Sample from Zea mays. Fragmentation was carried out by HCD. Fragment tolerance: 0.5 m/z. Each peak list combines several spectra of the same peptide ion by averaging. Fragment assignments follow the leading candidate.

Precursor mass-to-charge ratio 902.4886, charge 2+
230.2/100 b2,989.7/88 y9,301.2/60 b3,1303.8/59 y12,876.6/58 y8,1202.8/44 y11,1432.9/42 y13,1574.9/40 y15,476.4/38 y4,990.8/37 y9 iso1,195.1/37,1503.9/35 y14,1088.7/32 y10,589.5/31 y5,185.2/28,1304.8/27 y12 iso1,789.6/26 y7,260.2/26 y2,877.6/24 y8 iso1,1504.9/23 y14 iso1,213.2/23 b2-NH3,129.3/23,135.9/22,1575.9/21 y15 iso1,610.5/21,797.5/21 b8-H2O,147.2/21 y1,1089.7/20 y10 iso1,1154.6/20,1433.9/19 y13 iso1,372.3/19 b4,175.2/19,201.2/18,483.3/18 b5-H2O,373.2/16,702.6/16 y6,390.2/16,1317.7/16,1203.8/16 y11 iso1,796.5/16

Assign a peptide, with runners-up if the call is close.
1. TQAAETNVLSSIISELK (prob. 0.99)

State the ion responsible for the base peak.
m/z 230.2 is identified as b2, representing the first 2 residues (TQ), charge 1+.

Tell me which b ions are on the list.
b2, b3 and b4.

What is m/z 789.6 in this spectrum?
It is y7 at m/z 789.6: the last 7 residues (SIISELK), charge 1+.

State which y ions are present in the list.
y1, y2, y4, y5, y6, y7, y8, y9, y10, y11, y12, y13, y14 and y15.